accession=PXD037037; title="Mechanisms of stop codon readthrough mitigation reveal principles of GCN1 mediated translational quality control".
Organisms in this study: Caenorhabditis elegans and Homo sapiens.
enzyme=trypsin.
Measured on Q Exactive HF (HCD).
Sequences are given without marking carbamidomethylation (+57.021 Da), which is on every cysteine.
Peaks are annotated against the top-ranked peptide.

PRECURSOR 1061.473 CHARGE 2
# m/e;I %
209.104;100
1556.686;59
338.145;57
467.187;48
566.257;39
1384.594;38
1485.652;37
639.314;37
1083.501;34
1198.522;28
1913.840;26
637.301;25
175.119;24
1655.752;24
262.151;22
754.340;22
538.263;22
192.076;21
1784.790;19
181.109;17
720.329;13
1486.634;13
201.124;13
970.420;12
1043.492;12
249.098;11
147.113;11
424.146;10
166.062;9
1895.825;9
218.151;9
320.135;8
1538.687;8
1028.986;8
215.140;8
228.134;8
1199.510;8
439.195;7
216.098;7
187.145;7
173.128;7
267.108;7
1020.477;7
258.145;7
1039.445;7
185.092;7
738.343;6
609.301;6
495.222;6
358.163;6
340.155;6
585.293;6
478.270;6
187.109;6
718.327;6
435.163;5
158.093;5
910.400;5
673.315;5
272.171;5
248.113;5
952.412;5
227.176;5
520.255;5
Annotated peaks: 175.119 y1 +R | 262.151 y2 +S | 538.263 y4 +FE | 639.314 y5 +T | 754.340 y6 +D | 970.420 y8 +TD | 1083.501 y9 +L | 1198.522 y10 +D | 1384.594 y11 +W | 1485.652 y12 +T | 1556.686 y13 +A | 1655.752 y14 +V | 1784.790 y15 +E | 1913.840 y16 +E | 209.104 b2 +AH | 338.145 b3 +E | 467.187 b4 +E | 566.257 b5 +V | 637.301 b6 +A | 738.343 b7 +T | 1039.445 b9 +WD | 158.093 y1-NH3 | 520.255 y4-H2O | 952.412 y8-H2O | 1538.687 y13-H2O | 1895.825 y16-H2O | 320.135 b3-H2O | 720.329 b7-H2O | 181.109 a2 | 439.195 a4 | 609.301 a6 | 187.145 int LT-CO | 215.140 int LT | 249.098 int HE-H2O | 267.108 int HE | 358.163 int EEV | 495.222 int HEEV
Proposed sequence: AHEEVATWDLTDDTFESR, 0.99
Chemical formula: C91H132N24O35
Calculated mass: 2120.9287 Da
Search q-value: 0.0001
Source protein: Thioredoxin domain-containing protein (CELE_D2092.4, P91194)
Protein positions: 179-196
Taxon: Caenorhabditis elegans
Stretches of unproven order: A1-H2, T11-D12, F15-E16